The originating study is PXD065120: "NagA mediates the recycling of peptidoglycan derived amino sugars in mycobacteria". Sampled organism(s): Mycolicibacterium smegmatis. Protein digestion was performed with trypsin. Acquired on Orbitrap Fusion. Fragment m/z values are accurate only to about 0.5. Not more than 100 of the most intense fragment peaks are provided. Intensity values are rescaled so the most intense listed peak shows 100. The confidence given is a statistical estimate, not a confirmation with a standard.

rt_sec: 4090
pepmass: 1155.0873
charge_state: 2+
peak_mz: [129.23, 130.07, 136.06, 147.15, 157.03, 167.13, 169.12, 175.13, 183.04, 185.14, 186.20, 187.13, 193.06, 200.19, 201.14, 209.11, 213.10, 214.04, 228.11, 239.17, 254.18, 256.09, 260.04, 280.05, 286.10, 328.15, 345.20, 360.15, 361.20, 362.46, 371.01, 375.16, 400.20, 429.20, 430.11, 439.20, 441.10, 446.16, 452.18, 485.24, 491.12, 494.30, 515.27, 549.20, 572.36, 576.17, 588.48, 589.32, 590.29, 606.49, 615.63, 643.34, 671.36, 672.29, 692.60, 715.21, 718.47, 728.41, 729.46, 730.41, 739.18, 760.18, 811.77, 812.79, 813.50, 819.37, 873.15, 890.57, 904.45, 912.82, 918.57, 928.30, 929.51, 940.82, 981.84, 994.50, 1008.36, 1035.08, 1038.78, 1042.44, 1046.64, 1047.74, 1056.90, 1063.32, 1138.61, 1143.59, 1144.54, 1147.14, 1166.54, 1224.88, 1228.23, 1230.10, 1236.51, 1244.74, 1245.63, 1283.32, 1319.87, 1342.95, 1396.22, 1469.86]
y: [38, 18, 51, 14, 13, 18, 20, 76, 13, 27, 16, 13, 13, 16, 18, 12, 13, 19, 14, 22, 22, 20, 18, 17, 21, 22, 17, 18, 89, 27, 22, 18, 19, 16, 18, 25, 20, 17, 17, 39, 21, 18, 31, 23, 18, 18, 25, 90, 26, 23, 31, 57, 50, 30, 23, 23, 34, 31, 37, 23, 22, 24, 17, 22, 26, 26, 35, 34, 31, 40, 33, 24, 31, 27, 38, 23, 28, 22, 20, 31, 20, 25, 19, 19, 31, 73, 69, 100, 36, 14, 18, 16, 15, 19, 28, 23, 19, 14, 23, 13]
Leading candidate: VFTHWGISHTPAALSDLDSVR
ID confidence: 98%
Molecular formula: C104H157N29O31
Backbone bonds with an ion: 11 of 20
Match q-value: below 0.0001
Neutral mass: 2308.160 Da
Order not fixed by the main ion series: V1-T3, I7-H9, L14-D16, L17-D18, S19-V20
Ions assigned: 175.13: y1 | 361.20: y3 | 589.32: y5 | 904.45: y8 | 1046.64: y10 | 1143.59: y11 | 1244.74: y12 | 912.82: y17^2 | 981.84: y18^2 | 485.24: b4 | 671.36: b5 | 728.41: b6 | 1166.54: b10 | 157.03: y1-H2O | 256.09: y2-H2O | 1245.63: b11-H2O | 643.34: a5 | 813.50: a7 | 572.36: y11^2 or y5-NH3 | 590.29: y5+i